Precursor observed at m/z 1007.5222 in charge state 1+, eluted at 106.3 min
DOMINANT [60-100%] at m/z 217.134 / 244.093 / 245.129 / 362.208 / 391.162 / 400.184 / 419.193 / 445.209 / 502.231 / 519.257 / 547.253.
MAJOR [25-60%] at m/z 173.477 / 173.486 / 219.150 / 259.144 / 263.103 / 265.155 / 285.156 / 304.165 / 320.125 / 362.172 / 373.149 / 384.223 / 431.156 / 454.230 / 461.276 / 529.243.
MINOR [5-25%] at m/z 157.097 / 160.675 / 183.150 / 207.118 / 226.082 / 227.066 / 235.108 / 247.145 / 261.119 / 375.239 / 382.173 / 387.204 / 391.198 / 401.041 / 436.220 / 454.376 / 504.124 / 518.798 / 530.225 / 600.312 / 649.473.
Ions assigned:
y3	362.21
a5	519.26
b5	547.25
b4	400.18
internal QDF	391.16
y2	265.16
b5-H2O	529.24
b3	285.16
y4	461.28
internal DFV	362.17
b5-NH3	530.23
b4-H2O	382.17
b2	157.10
y2-H2O	247.15
Peptide call: GVQDFVPFV (firm)
PTMs: none
Calculated mass: 1006.5124 Da
Precursor mass error: +2.5 ppm
Share of listed intensity explained: 35%
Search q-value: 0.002
Protein match: Trafficking protein particle complex subunit 11 (TRAPPC11, Q7Z392)
Protein positions: 580-588
Protein's organism: Homo sapiens
Neutral mass: 1006.515 Da

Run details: Species of origin: Homo sapiens. Sample details: run type: fraction series; strain: SK-N-MC expressing HLA-A*02:01; material: cells; health: Ewing sarcoma; treatment: untreated; extract: HLA class I peptides (bb7.2 immunoprecipitation); fraction: 3. No protease was used to prepare these peptides. Spectra were acquired on Orbitrap Fusion.